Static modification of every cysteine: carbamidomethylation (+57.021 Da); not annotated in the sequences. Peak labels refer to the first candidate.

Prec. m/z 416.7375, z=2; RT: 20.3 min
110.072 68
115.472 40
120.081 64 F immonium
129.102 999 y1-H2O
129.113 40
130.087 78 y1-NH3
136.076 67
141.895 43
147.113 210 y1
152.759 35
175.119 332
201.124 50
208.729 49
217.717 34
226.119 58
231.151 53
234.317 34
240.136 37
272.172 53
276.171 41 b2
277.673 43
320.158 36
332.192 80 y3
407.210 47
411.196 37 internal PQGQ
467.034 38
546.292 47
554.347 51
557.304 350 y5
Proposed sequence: KFPQGQK
Chance of being right: 80%
Alternatives: none of these [20%]
Measured neutral mass: 831.460 Da

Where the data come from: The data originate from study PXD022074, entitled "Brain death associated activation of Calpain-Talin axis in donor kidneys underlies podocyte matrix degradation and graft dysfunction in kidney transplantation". Organism of origin: Homo sapiens. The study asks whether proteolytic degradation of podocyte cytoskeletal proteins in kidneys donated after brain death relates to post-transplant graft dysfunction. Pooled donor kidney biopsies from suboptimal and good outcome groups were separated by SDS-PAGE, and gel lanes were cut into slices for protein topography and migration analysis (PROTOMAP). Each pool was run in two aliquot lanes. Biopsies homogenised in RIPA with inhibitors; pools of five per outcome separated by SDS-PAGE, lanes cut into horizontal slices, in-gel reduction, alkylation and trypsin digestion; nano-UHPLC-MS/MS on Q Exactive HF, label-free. The sample: run type: fraction series; material: kidney cortex biopsy, pooled; fraction: gel slice 07. The peptides come from proteins digested with trypsin. Measurements were performed with Q Exactive HF as the instrument.